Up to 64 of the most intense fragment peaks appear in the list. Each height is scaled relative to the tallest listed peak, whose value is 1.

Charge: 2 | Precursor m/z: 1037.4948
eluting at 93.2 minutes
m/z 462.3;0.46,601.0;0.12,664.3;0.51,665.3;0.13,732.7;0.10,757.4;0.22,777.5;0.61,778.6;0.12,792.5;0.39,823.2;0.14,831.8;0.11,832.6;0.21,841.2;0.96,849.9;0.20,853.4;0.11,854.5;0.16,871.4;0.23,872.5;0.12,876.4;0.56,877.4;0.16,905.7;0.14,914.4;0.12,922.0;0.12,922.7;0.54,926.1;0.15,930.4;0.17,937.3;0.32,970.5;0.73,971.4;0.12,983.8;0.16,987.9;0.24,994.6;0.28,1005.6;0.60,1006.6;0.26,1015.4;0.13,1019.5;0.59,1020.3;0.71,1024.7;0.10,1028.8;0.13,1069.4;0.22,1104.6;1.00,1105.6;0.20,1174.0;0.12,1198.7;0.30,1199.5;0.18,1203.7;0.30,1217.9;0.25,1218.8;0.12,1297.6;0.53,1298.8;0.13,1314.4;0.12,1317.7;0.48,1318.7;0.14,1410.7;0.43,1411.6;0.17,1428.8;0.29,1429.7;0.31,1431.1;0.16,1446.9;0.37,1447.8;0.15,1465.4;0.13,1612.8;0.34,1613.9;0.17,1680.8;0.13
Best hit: VFEDHENVVEVLSDWTR (99%)
Mods: none
Molecular formula: C92H136N24O31
Backbone bonds with an ion: 13 of 16
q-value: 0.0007
Taxon: Mus musculus
Measured neutral mass: 2072.975 Da
Residues whose order the peaks leave open: S13-D14, W15-R17
Peaks accounted for: y_3 = 462.3; y_5 = 664.3; y_6 = 777.5; y_7 = 876.4; y_8 = 1005.6; y_9 = 1104.6; y_10 = 1203.7; y_11 = 1317.7; y_12 = 1446.9; y_13++ = 792.5; y_14++ = 849.9; y_15++ = 914.4; y_16++ = 987.9; b_6 = 757.4; b_7 = 871.4; b_8 = 970.5; b_9 = 1069.4; b_10 = 1198.7; b_11 = 1297.6; b_12 = 1410.7; b_14 = 1612.8; y_12-H2O = 1428.8; y_14-H2O = 1680.8; y_15-H2O++ = 905.7; b_7-H2O = 853.4; b_7-NH3 = 854.5; precursor-H2O++ = 1028.8; y_5 13C = 665.3; y_6 13C = 778.6; b_7 13C = 872.5; y_7 13C = 877.4; b_8 13C = 971.4; y_8 13C = 1006.6; y_9 13C = 1105.6; b_10 13C = 1199.5; y_11 13C = 1318.7; b_12 13C = 1411.6; y_12 13C = 1447.8; b_14 13C = 1613.9

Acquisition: Sample from Mus musculus. Conditions of this sample: strain: TtT/GF; material: cultured cells; silac mix: vehicle (light) and TGFβ (heavy); fraction: fraction 2. Proteolytic enzyme: trypsin. Recorded on LTQ Orbitrap. The fragment scans are low resolution (about ±0.5 m/z).